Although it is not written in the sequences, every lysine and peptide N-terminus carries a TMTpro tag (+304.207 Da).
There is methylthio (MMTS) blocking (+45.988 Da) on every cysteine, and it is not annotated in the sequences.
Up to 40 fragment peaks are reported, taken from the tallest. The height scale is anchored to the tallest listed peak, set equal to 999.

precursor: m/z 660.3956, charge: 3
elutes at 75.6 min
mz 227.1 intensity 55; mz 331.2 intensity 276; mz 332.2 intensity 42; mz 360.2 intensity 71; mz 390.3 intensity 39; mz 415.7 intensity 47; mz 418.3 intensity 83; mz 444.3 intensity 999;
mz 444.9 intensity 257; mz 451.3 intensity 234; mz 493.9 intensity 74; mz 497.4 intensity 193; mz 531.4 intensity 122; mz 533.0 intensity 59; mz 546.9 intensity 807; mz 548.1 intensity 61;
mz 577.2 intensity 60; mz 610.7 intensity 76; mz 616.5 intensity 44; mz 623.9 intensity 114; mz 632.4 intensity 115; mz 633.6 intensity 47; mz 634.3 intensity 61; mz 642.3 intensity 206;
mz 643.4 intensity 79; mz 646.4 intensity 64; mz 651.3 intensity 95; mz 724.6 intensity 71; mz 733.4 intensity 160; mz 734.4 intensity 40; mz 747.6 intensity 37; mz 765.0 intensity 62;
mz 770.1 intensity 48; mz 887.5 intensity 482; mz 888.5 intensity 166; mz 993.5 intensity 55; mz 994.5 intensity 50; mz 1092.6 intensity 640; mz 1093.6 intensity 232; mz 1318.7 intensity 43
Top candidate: VDTLPYVPEPIK
Assignment confidence: probable
Chemical formula: C81[13C]14H153N15[15N]4O25
Calculated mass: 1978.1636 Da
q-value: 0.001
Protein match: Protein ELYS (AHCTF1, Q8WYP5)
Residues: 1654-1665
Measured neutral mass: 1978.165 Da
Peak labels:
mz 227.1 intensity 55 "n/a"; mz 331.2 intensity 276 "y(3)++"; mz 332.2 intensity 42 "n/a"; mz 360.2 intensity 71 "n/a"; mz 390.3 intensity 39 "n/a"; mz 415.7 intensity 47 "n/a"; mz 418.3 intensity 83 "n/a"; mz 444.3 intensity 999 "y(5)++";
mz 444.9 intensity 257 "n/a"; mz 451.3 intensity 234 "y(1)+"; mz 493.9 intensity 74 "y(6)++"; mz 497.4 intensity 193 "b(6)++"; mz 531.4 intensity 122 "n/a"; mz 533.0 intensity 59 "n/a"; mz 546.9 intensity 807 "b(7)++"; mz 548.1 intensity 61 "n/a";
mz 577.2 intensity 60 "n/a"; mz 610.7 intensity 76 "n/a"; mz 616.5 intensity 44 "n/a"; mz 623.9 intensity 114 "y(8)++"; mz 632.4 intensity 115 "n/a"; mz 633.6 intensity 47 "n/a"; mz 634.3 intensity 61 "n/a"; mz 642.3 intensity 206 "n/a";
mz 643.4 intensity 79 "n/a"; mz 646.4 intensity 64 "n/a"; mz 651.3 intensity 95 "b(9)-H2O++ or b(9)-NH3++"; mz 724.6 intensity 71 "n/a"; mz 733.4 intensity 160 "b(4)+"; mz 734.4 intensity 40 "b(4)+ 13C"; mz 747.6 intensity 37 "n/a"; mz 765.0 intensity 62 "b(11)++";
mz 770.1 intensity 48 "n/a"; mz 887.5 intensity 482 "y(5)+"; mz 888.5 intensity 166 "y(5)+ 13C"; mz 993.5 intensity 55 "b(6)+"; mz 994.5 intensity 50 "n/a"; mz 1092.6 intensity 640 "b(7)+"; mz 1093.6 intensity 232 "b(7)+ 13C"; mz 1318.7 intensity 43 "b(9)+"

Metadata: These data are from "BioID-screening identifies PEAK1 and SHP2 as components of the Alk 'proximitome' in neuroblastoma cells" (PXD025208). Taxon: Homo sapiens. Sample conditions: strain: neuroblastoma cell line expressing inducible ALK-BirA*; material: cells; extract: streptavidin pull-down of biotinylated proteins. The enzyme used for digestion was trypsin. Note that the data were acquired on Orbitrap Fusion Lumos with CID fragmentation. Fragment masses are of low resolution, good to about 0.5 m/z.